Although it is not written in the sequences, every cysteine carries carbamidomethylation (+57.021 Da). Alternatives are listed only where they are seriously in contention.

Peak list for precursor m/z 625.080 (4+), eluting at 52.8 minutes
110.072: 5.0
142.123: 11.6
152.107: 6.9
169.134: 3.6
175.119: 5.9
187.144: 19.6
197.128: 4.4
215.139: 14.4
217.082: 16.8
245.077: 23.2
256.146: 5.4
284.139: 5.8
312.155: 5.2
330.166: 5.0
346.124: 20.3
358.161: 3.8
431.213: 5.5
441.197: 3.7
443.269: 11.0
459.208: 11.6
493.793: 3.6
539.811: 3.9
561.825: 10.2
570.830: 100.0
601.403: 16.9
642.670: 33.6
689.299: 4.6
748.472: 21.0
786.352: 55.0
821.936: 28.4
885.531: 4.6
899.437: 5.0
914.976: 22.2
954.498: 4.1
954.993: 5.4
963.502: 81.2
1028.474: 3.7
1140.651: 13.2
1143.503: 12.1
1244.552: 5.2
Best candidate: LTDEIPWGSSRDPGTHFSLILR
Match confidence: 0.90
Theoretical neutral mass: 2496.2761 Da | Explained intensity: 82% | Protein's organism: Homo sapiens
Ions assigned: y1 +R = 175.119; y5 = 601.403; y6 +F = 748.472; y7 +H = 885.531; y7 2+ = 443.269; y8 2+ +T = 493.793; y10 +PG = 1140.651; y10 2+ = 570.830; y15 2+ = 821.936; y16 2+ +W = 914.976; y17 2+ +P = 963.502; y17 3+ = 642.670; b2 +LT = 215.139; b3 +D = 330.166; b4 +E = 459.208; y10-H2O 2+ = 561.825; y17-H2O 2+ = 954.498; y17-NH3 2+ = 954.993; b2-H2O = 197.128; b3-H2O = 312.155; b4-H2O = 441.197; a2 = 187.144; a4 = 431.213; internal-TD = 217.082; internal-DE = 245.077; internal-PW-CO = 256.146; internal-PW = 284.139; internal-TDE = 346.124; internal-DEI = 358.161; immonium H = 110.072

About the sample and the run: The sample under study is from Homo sapiens. Digest: trypsin. MS2 fragmentation method: HCD.